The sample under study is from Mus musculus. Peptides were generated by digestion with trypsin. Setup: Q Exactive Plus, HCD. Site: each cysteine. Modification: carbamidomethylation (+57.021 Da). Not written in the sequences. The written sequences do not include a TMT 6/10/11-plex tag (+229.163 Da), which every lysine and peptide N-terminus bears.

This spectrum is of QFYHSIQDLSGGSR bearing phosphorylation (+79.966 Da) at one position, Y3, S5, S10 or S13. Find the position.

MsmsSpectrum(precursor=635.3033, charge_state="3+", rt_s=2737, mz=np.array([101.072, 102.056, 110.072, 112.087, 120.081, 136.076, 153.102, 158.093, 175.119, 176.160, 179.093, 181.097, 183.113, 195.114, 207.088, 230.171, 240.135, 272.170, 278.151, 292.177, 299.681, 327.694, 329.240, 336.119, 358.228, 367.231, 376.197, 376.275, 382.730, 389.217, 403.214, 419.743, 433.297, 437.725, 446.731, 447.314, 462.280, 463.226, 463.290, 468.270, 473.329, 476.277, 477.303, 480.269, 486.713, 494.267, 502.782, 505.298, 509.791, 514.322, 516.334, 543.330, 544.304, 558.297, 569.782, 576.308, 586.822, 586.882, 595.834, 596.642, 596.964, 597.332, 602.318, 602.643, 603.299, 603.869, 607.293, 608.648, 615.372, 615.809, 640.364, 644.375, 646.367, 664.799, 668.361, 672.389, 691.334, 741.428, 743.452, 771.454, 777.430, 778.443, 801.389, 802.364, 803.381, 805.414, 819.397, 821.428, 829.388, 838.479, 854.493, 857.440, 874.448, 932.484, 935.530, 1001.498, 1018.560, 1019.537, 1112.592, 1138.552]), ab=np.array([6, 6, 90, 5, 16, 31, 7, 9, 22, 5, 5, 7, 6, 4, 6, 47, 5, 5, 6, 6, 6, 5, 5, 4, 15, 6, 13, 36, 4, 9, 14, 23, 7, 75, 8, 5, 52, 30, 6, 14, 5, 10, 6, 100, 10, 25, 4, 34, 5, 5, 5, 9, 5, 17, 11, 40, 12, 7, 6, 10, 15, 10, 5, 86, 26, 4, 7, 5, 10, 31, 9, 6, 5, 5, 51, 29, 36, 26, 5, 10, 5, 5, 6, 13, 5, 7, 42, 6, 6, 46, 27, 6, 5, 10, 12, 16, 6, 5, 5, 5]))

Evidence: b4 2+ at 403.214, b3 at 668.361 and b4 at 805.414. Fits S5. Does not fit Y3. y6 at 576.308, y7 at 691.334 and y8 at 819.397 can be matched with the modification on S5, but not with it on S10. With the modification on S5 there is a fit to y6 at 576.308, y7 at 691.334 and y8 at 819.397; with it on S13 there is not. S5 is the modified position, so the peptide reads QFYHS[Phospho]IQDLSGGSR.

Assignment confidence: firm
Matched peaks:
immonium H 110.072
p-H3PO4 3+ 602.643
b5-H3PO4 2+ 437.725
b3 668.361
tag ion 230.171
y8 819.397
y6 576.308
y7 691.334
b2 505.298
b8-H3PO4 2+ 615.809
immonium Y 136.076
y5 463.226
b6-H3PO4 2+ 494.267
y1 175.119
y6-H2O 558.297
y10-H3PO4 1001.498
immonium F 120.081
b1 358.228
b4 2+ 403.214
y8-NH3 802.364
y4 376.197
y11-H3PO4 2+ 569.782
y9 932.484
b5 2+ 486.713
a3 640.364
y1-NH3 158.093
b4 805.414
immonium Q 101.072
y8-H2O 801.389
a2 477.303
immonium R-NH3 112.087
y11-H3PO4 1138.552
b8 2+ 664.799
b5-H3PO4 874.448
a4 777.430